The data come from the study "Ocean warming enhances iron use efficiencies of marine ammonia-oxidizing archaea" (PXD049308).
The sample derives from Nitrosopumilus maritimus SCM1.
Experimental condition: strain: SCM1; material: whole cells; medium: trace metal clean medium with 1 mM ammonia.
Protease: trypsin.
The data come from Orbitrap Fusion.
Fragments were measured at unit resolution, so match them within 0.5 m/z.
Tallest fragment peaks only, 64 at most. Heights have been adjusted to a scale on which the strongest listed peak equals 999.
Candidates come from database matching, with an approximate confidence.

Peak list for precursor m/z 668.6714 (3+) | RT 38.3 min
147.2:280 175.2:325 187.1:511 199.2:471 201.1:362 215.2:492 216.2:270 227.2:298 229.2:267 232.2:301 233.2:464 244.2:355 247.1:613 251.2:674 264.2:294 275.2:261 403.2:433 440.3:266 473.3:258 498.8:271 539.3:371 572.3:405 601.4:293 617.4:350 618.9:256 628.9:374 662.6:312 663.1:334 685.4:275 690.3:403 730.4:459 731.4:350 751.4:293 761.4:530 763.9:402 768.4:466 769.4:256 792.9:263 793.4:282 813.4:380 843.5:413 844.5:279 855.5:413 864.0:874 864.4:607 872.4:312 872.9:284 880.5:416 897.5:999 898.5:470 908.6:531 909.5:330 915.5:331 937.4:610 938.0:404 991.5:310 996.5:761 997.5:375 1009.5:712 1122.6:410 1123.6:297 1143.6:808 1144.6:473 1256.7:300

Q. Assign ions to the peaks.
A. 175.2: y1 | 264.2: a2 | 275.2: b2-NH3 | 498.8: y8^2 | 539.3: y4 | 572.3: y9^2 | 618.9: b10^2 | 628.9: y10^2 | 663.1: parent-H2O^3 | 685.4: y11^2 | 751.4: y6-NH3 | 768.4: y6 | 769.4: y6 isotope | 792.9: y13^2 | 897.5: y7 | 898.5: y7 isotope | 915.5: b15^2 | 996.5: y8 | 997.5: y8 isotope | 1143.6: y9 | 1144.6: y9 isotope | 1256.7: y10

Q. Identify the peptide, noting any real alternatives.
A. QYQSQLLFVENDQHVR 99%

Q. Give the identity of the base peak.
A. m/z 897.5 represents y7, namely the last 7 residues (ENDQHVR), charge 1+.

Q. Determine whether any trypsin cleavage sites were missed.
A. It has none.